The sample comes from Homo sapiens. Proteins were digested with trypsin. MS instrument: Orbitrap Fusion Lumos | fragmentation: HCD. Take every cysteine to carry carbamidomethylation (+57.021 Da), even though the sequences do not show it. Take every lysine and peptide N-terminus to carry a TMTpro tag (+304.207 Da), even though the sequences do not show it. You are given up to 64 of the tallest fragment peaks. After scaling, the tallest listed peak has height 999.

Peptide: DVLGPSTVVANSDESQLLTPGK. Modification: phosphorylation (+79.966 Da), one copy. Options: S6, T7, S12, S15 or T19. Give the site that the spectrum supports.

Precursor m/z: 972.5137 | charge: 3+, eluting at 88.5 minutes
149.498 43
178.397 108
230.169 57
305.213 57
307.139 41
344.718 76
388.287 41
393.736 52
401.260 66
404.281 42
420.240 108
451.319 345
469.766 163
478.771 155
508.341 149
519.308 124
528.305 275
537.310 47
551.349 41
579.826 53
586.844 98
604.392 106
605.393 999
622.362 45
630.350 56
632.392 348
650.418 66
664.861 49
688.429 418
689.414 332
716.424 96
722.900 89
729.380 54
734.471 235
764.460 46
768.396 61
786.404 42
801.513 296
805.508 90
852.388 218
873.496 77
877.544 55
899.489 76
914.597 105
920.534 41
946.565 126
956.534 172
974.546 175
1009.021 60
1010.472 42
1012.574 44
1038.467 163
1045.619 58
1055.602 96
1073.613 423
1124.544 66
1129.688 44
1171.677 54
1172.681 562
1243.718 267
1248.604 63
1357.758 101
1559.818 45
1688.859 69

site: T19 | peptide: DVLGPSTVVANSDESQLLT(+79.97)PGK. T19 fits y4 at 786.404, y5 at 899.489 and y6 at 1012.574; the alternative, S15, fails to. When tested against y5 at 899.489, b13 at 1559.818 and b14 at 1688.859, the placement at T19 holds and the placement at S12 does not. It is T19, and not T7, that fits b8 at 1073.613, b9 at 1172.681 and b10 at 1243.718.

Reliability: confident
Annotation: 605.393 y3, 1172.681 b9, 1073.613 b8, 688.429 y4-H3PO4, 632.392 b3, 451.319 y1, 689.414 b4, 801.513 y5-H3PO4, 1243.718 b10, 974.546 b7, 956.534 b7-H2O, 508.341 y2, 519.308 b2, 420.240 b1, 604.392 a3, 914.597 y6-H3PO4, 1357.758 b11, 1055.602 b8-H2O, 873.496 b6, 899.489 y5, 344.718 y4-H3PO4²⁺, 1688.859 b14, 401.260 y5-H3PO4²⁺, 768.396 y4-H2O, 1045.619 a8, 305.213 intact tag, 1559.818 b13, 1129.688 y8-H3PO4, 1012.574 y6, 786.404 y4